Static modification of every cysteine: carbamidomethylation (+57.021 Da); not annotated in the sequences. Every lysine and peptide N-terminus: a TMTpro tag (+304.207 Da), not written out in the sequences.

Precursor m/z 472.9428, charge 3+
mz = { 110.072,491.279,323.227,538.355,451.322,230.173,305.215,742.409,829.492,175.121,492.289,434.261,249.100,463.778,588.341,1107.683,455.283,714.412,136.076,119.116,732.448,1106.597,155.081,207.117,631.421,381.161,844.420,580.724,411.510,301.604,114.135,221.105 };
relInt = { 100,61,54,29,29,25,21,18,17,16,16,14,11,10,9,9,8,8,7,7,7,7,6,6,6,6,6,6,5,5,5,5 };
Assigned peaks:
- 110.072: immonium H
- 491.279: b2+
- 538.355: y2+
- 451.322: y1+
- 305.215: cleaved tag
- 742.409: b5+
- 829.492: y5+
- 492.289: y7++
- 434.261: b1+
- 463.778: y6++
- 588.341: b3+
- 714.412: a5+
- 732.448: y4+
- 155.081: GP internal
Proposed sequence: EGPPGHSK, 99%
Chemical formula: C50[13C]14H103N13[15N]4O18
Calculated mass: 1415.8018 Da
Error: +3.4 ppm
Intensity explained: 64%
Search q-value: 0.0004
From protein: DNA polymerase delta subunit 4 (Pold4, Q9CWP8)
Location: 18-25
Taxon: Mus musculus
Residues the ladder does not order: none

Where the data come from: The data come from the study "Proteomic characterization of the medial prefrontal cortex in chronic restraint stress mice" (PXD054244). Species: Mus musculus. Recorded for this sample: material: medial prefrontal cortex. Protease for the digest: trypsin. For these measurements the instrument was Orbitrap Fusion Lumos.